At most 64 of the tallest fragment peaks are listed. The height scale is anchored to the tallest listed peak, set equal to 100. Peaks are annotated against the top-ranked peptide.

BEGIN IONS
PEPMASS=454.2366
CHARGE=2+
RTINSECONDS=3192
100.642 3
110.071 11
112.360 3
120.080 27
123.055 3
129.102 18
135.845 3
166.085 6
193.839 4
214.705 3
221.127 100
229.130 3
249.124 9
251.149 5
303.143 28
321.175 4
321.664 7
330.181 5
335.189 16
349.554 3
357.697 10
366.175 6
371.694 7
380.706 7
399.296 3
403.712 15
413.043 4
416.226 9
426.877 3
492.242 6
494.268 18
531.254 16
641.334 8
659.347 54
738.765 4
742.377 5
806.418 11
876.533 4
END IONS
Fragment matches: 166.09 is y1 +F, 303.14 is y2 +H, 416.23 is y3 +L, 531.25 is y4 +D, 659.35 is y5 +K, 330.18 is y5++, 806.42 is y6 +F, 403.71 is y6++, 249.12 is b2 +TF, 492.24 is b4 +KD, 742.38 is b6 +LH, 371.69 is b6++, 641.33 is y5-H2O, 321.18 is y5-H2O++, 321.66 is y5-NH3++, 221.13 is a2, 251.15 is int(LH), 366.18 is int(DLH), 494.27 is int(KDLH), 110.07 is imm(H), 120.08 is imm(F)
Sequences that fit: {"TFKDLHF": 0.99}
Modifications: none; Molecular formula: C44H62N10O11; Calculated mass: 906.4600 Da; Explained intensity: 79%; Bonds covered: 6 of 6; Precursor neutral mass: 906.459 Da; Stretches of unproven order: none

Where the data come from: Species: Homo sapiens. Peptide fragmentation: HCD.